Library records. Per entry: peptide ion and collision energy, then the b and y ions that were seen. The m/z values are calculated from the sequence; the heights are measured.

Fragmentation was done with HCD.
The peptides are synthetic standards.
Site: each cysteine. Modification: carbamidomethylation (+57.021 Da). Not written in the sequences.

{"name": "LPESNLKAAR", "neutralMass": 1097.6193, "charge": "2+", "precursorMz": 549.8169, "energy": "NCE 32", "mzs": [175.119, 211.144, 246.156, 317.193, 336.711, 380.227, 427.219, 444.749, 493.275, 558.372, 654.346, 672.415, 759.447, 782.441, 853.478, 888.490, 924.515, 985.543], "intensities": [3, 5, 1, 4, 1, 6, 1, 6, 100, 3, 1, 4, 14, 1, 1, 15, 1, 7], "assignment": ["y1+", "b2+", "y2+", "y3+", "y6++", "y7++", "b4+", "y8++", "y9++", "y5+", "b6+", "y6+", "y7+", "b7+", "b8+", "y8+", "b9+", "y9+"]}

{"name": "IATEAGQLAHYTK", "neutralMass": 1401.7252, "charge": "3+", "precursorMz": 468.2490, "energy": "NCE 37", "mzs": [147.113, 185.128, 248.160, 274.645, 286.176, 310.164, 366.706, 411.224, 415.219, 459.246, 486.256, 494.764, 548.283, 559.285, 578.293, 609.809, 619.320, 645.328, 671.336, 732.404, 860.462, 917.484, 988.521, 1117.564], "intensities": [51, 95, 54, 8, 6, 4, 4, 81, 4, 22, 10, 26, 97, 7, 37, 2, 100, 2, 14, 70, 15, 64, 65, 14], "assignment": ["y1+", "b2+", "y2+", "y4++", "b3+", "y5++", "y6++", "y3+", "b4+", "y8++", "b5+", "y9++", "y4+", "y10++", "b11++", "y11++", "y5+", "y12++", "b7+", "y6+", "y7+", "y8+", "y9+", "y10+"]}

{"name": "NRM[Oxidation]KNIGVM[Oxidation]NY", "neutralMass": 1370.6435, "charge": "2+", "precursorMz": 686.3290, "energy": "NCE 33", "mzs": [182.081, 271.151, 296.124, 418.187, 443.159, 465.253, 538.771, 542.228, 546.282, 595.792, 660.325, 712.333, 773.409, 826.376, 830.430, 929.499, 1076.534], "intensities": [24, 24, 57, 24, 89, 40, 41, 13, 39, 65, 55, 18, 76, 13, 52, 100, 28], "assignment": ["y1+", "b2+", "y2+", "b3+", "y3+", "b8++", "b9++", "y4+", "b4+", "b10++", "b5+", "y6+", "b6+", "y7+", "b7+", "b8+", "b9+"]}

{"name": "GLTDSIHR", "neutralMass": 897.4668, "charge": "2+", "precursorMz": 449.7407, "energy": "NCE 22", "mzs": [171.113, 175.119, 256.651, 272.160, 312.178, 314.164, 364.688, 387.187, 421.230, 425.262, 474.219, 512.294, 587.304, 627.321, 724.362, 728.369], "intensities": [38, 15, 2, 12, 16, 5, 100, 4, 8, 9, 3, 27, 1, 40, 8, 86], "assignment": ["b2+", "y1+", "y4++", "b3+", "y2+", "y5++", "y6++", "b4+", "y7++", "y3+", "b5+", "y4+", "b6+", "y5+", "b7+", "y6+"]}

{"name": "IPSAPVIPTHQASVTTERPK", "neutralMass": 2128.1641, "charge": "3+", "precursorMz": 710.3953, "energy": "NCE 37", "mzs": [147.113, 211.144, 244.166, 298.176, 369.213, 400.267, 459.256, 466.266, 529.309, 565.334, 627.333, 630.357, 677.857, 726.384, 731.405, 782.926, 830.473, 832.460, 880.986, 916.505, 917.505, 960.021, 988.542, 1008.547, 1116.601, 1253.660, 1354.707, 1451.760, 1564.844], "intensities": [10, 20, 11, 15, 12, 13, 4, 4, 4, 12, 35, 12, 6, 100, 31, 36, 12, 6, 39, 9, 48, 11, 65, 5, 43, 13, 10, 89, 6], "assignment": ["y1+", "b2+", "y2+", "b3+", "b4+", "y3+", "y8++", "b5+", "y4+", "b6+", "y11++", "y5+", "y12++", "y13++", "y6+", "y14++", "y7+", "y15++", "y16++", "y17++", "y8+", "y18++", "y9+", "y19++", "y10+", "y11+", "y12+", "y13+", "y14+"]}

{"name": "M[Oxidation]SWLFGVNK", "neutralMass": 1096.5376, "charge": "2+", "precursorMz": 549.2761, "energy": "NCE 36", "mzs": [147.113, 235.075, 261.156, 360.224, 417.246, 421.154, 564.314, 677.398, 863.477, 950.509], "intensities": [34, 31, 100, 14, 72, 42, 92, 57, 22, 9], "assignment": ["y1+", "b2+", "y2+", "y3+", "y4+", "b3+", "y5+", "y6+", "y7+", "y8+"]}

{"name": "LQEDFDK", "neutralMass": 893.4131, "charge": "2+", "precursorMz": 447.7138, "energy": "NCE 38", "mzs": [147.113, 242.150, 262.140, 409.208, 524.235, 653.278], "intensities": [100, 24, 96, 83, 41, 42], "assignment": ["y1+", "b2+", "y2+", "y3+", "y4+", "y5+"]}

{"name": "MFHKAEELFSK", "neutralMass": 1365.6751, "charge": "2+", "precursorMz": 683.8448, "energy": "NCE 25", "mzs": [147.113, 234.145, 279.116, 381.213, 416.175, 476.261, 493.742, 494.297, 544.270, 544.790, 567.276, 610.792, 615.307, 618.325, 623.340, 744.350, 752.383, 823.420, 873.392, 951.515, 986.476, 1088.573, 1133.545, 1220.577, 1235.642], "intensities": [7, 19, 3, 6, 30, 2, 2, 8, 14, 100, 3, 5, 6, 22, 5, 5, 7, 34, 5, 24, 7, 8, 10, 4, 2], "assignment": ["y1+", "y2+", "b2+", "y3+", "b3+", "y8++", "b8++", "y4+", "b4+", "y9++", "b9++", "b10++", "b5+", "y10++", "y5+", "b6+", "y6+", "y7+", "b7+", "y8+", "b8+", "y9+", "b9+", "b10+", "y10+"]}

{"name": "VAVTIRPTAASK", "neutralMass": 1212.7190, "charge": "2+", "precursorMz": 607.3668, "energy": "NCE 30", "mzs": [147.113, 171.113, 234.145, 270.181, 305.182, 371.229, 376.219, 422.256, 455.279, 472.780, 490.798, 522.314, 534.314, 557.833, 574.320, 640.414, 730.421, 838.515, 843.505, 909.552, 944.552, 980.589, 1043.621, 1067.621, 1114.658], "intensities": [48, 79, 65, 21, 18, 14, 7, 3, 3, 26, 4, 100, 3, 83, 26, 24, 23, 6, 23, 24, 81, 64, 46, 48, 18], "assignment": ["y1+", "b2+", "y2+", "b3+", "y3+", "b4+", "y4+", "y8++", "b9++", "y9++", "b10++", "y10++", "b11++", "y11++", "y6+", "b6+", "y7+", "b8+", "y8+", "b9+", "y9+", "b10+", "y10+", "b11+", "y11+"]}

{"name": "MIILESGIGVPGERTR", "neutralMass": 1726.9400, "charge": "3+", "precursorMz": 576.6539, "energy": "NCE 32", "mzs": [175.119, 245.132, 358.216, 432.268, 436.241, 492.783, 521.294, 564.810, 629.331, 685.873, 715.385, 726.898, 742.415, 744.396, 798.957, 871.474], "intensities": [31, 34, 11, 2, 7, 3, 9, 37, 57, 62, 11, 13, 100, 3, 10, 2], "assignment": ["y1+", "b2+", "b3+", "y3+", "y8++", "y9++", "y10++", "y11++", "y12++", "y13++", "y6+", "b14++", "y14++", "b7+", "y15++", "y8+"]}